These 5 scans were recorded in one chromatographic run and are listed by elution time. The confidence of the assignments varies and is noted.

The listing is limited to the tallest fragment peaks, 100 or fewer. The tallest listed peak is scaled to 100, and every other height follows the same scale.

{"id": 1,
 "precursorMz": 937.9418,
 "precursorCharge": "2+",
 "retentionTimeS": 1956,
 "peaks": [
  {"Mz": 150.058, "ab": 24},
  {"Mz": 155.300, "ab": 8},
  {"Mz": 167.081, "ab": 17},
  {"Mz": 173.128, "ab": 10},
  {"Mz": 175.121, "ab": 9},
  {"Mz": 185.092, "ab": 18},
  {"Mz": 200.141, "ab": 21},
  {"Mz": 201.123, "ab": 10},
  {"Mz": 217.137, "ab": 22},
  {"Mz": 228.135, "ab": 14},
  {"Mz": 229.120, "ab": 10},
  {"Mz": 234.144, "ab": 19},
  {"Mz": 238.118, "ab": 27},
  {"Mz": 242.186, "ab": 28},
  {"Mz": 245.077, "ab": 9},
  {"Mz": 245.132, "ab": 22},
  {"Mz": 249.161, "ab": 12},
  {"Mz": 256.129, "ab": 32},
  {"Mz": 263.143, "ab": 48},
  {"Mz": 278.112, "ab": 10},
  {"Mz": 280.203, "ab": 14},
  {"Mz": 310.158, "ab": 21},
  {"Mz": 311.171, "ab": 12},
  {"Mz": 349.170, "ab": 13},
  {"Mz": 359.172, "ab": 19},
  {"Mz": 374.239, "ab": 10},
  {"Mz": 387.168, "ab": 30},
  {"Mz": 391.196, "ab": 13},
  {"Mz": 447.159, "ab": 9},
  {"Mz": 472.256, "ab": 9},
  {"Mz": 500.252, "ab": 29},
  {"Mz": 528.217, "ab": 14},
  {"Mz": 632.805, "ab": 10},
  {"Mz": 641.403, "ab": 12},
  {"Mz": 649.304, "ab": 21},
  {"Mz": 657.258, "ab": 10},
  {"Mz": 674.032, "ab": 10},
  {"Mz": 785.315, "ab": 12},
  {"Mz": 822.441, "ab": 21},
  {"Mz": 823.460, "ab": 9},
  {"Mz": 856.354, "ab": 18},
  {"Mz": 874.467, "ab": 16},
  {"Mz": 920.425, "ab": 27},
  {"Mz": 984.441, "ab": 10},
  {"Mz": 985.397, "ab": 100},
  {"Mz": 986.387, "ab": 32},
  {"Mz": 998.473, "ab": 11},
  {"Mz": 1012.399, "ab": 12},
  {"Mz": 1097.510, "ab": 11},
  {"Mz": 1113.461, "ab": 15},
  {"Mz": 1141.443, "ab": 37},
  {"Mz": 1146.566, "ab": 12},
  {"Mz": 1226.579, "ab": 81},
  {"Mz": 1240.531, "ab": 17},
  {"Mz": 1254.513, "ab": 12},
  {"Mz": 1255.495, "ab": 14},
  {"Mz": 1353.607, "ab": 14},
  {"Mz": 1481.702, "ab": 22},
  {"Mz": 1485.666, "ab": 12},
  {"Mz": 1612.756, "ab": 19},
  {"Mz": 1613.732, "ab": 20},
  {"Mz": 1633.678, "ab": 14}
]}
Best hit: IKPPSMDEQAEPSAMLM
P(correct): 80%
Alternatives: nothing close
Marked peaks:
ion	m/z
y1 +M	150.058
y2 +L	263.143
y6	649.304
y15	1633.678
b2 +IK	242.186
b10	1097.510
b11 +E	1226.579
b14 +PSA	1481.702
b15 +M	1612.756
y2-H2O	245.132
int(PSA-H2O)	238.118
int(PSA)	256.129
int(PSAM)	387.168
int(PSAML)	500.252
int(PPSMDE)	657.258

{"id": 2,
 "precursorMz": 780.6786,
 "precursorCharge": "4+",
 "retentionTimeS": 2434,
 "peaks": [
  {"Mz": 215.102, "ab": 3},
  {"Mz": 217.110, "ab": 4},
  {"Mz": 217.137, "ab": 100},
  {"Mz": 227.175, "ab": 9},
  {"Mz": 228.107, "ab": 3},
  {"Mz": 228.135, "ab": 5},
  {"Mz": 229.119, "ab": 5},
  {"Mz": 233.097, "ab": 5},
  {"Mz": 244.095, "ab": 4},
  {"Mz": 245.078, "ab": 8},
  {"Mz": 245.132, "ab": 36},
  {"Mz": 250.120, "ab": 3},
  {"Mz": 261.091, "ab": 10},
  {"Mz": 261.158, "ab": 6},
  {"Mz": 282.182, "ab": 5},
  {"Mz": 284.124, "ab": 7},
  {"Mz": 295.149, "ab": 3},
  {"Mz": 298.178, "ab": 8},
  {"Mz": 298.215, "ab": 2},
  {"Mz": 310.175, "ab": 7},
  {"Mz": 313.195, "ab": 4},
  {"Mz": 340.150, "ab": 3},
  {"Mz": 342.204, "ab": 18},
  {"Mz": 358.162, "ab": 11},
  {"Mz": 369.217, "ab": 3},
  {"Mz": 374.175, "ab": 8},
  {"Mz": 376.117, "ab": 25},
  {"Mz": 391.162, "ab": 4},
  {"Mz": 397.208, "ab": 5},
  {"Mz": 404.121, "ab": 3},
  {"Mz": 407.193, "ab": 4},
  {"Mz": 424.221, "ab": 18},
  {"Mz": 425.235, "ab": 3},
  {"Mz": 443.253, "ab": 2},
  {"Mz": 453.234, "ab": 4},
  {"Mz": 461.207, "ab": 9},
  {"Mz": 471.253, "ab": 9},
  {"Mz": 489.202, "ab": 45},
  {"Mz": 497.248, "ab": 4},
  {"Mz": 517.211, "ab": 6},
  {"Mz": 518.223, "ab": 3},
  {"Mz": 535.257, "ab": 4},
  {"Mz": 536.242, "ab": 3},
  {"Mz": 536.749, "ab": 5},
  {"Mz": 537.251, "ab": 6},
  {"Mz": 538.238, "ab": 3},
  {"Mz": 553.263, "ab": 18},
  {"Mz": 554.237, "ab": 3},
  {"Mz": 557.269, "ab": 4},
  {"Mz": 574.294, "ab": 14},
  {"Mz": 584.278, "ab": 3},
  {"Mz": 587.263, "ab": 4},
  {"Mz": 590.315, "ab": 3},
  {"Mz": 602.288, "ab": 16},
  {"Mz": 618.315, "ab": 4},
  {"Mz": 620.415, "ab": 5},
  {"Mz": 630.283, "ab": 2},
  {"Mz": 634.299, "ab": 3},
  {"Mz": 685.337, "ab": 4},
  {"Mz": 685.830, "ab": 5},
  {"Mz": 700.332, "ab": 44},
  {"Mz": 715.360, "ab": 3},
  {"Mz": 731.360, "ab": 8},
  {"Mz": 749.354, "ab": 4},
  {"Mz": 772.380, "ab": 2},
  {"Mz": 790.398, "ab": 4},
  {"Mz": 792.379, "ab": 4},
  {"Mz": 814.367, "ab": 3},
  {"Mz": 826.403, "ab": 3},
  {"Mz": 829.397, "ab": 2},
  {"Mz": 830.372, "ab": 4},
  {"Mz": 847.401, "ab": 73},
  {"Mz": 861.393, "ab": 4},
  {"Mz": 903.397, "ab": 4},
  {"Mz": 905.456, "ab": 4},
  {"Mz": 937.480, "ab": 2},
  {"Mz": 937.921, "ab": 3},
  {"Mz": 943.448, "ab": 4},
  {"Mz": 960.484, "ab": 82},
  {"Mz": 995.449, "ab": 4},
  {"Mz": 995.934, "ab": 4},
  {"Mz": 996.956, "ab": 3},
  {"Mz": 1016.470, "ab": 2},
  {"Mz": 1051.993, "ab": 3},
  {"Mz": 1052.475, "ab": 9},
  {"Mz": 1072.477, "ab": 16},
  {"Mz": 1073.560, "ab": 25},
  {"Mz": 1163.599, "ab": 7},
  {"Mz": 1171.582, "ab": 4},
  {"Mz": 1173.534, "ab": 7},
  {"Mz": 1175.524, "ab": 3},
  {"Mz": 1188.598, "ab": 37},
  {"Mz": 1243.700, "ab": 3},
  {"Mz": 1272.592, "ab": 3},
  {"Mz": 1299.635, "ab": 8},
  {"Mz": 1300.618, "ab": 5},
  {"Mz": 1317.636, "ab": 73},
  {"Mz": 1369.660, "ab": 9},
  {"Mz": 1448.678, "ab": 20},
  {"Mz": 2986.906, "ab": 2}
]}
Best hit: LIDVVDSYIIKPIPALPVTPDEPHHNNI
P(correct): 90%
Alternatives: nothing close
Marked peaks:
ion	m/z
y4	497.248
y5 +H	634.299
y6 +P	731.360
y9 +PDE	1072.477
y9++	536.749
y9+++	358.162
y10 +T	1173.534
y10++	587.263
y11 +V	1272.592
y12 +P	1369.660
y12++	685.337
b2 +LI	227.175
b3 +D	342.204
b8	905.456
b23++	1243.700
y2-H2O	228.135
y2-NH3	229.119
y9++ iso1	537.251

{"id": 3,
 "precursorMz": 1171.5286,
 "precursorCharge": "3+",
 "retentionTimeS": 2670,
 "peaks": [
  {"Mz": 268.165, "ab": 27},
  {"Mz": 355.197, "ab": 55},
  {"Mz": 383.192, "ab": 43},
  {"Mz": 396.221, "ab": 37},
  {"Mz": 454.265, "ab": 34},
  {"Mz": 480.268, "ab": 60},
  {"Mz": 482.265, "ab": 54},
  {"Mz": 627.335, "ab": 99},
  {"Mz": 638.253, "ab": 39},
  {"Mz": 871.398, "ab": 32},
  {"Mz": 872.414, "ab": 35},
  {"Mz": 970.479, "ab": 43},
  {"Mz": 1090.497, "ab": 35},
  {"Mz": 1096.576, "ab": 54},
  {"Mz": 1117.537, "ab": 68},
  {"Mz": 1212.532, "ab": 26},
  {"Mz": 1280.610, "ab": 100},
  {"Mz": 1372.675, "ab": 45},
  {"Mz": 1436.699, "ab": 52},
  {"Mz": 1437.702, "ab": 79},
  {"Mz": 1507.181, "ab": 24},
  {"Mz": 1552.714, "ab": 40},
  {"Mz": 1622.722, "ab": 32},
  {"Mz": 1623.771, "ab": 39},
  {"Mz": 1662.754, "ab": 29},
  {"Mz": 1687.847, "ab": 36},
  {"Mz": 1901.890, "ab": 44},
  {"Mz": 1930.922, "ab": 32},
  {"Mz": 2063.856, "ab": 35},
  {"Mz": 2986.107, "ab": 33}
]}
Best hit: N[Deamidated]GPIVSSFEASPDFYDYADGVYFVEDFPHAR
P(correct): 80%
Alternatives: nothing close
Marked peaks:
ion	m/z
y4	480.268
y5 +F	627.335
y7 +ED	871.398
y8 +V	970.479
y9 +F	1117.537
y10 +Y	1280.610
y12 +GV	1436.699
b4	383.192
b5 +V	482.265
b11	1090.497
y26-H2O++	1507.181
a4	355.197
a5	454.265
int(GPI)	268.165
y12 iso1	1437.702

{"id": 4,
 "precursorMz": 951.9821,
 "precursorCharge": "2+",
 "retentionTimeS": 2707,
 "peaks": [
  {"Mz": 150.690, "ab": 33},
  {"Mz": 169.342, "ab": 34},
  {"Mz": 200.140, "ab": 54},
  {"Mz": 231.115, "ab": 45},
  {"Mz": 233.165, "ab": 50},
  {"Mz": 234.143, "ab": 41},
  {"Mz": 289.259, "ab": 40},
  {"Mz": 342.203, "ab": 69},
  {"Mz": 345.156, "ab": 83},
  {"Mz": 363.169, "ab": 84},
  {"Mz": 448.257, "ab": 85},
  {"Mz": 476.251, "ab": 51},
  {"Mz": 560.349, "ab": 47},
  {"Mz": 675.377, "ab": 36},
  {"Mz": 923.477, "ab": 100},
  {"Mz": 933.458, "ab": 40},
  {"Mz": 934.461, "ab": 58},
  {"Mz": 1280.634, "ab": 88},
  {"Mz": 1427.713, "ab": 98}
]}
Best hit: FTNIFDEITFDNVLSK
P(correct): 90%
Alternatives: nothing close
Marked peaks:
ion	m/z
y2 +SK	234.143
y5 +NVL	560.349
y6 +D	675.377
y8 +TF	923.477
y11 +DEI	1280.634
y12 +F	1427.713
b3 +FTN	363.169
b4 +I	476.251
b2-H2O	231.115
b3-H2O	345.156
a4	448.257

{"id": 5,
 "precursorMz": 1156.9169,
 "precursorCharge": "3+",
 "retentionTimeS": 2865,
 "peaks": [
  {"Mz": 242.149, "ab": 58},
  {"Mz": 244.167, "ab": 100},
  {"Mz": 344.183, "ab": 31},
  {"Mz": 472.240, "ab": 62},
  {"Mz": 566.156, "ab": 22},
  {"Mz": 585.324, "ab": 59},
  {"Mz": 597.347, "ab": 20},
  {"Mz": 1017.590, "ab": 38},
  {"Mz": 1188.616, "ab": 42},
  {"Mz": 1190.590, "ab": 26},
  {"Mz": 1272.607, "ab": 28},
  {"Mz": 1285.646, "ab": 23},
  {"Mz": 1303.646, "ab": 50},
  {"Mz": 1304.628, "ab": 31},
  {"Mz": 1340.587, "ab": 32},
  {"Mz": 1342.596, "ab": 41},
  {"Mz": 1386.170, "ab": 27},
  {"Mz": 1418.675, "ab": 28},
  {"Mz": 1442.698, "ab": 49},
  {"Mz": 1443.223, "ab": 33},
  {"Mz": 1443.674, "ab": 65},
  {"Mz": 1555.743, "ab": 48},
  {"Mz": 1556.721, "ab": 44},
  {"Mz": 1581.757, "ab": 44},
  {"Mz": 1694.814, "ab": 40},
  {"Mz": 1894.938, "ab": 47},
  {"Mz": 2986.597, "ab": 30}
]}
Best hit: TELQLIDITEDGFVSLLYDN[Deamidated]GDTKDDLSLPK
P(correct): 90%
Alternatives: nothing close
Marked peaks:
ion	m/z
y2 +PK	244.167
y11	1188.616
y12 +N[Deamidated]	1303.646
y13 +D	1418.675
y14 +Y	1581.757
y15 +L	1694.814
y17 +SL	1894.938
y25++	1386.170
y26++ +I	1442.698
b3 +TEL	344.183
b4 +Q	472.240
b5 +L	585.324
b28++	1556.721
y12-H2O	1285.646
int(LQ)	242.149

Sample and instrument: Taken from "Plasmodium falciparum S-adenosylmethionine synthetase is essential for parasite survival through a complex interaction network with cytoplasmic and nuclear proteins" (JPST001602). The sample: organism: Plasmodium falciparum; strain: NF54; extract: streptavidin pull-down of biotinylated proteins; method: nanoLC-MS/MS Orbitrap Exploris 480 DDA positive mode. Enzyme used for proteolysis: trypsin. The fragments were produced by HCD.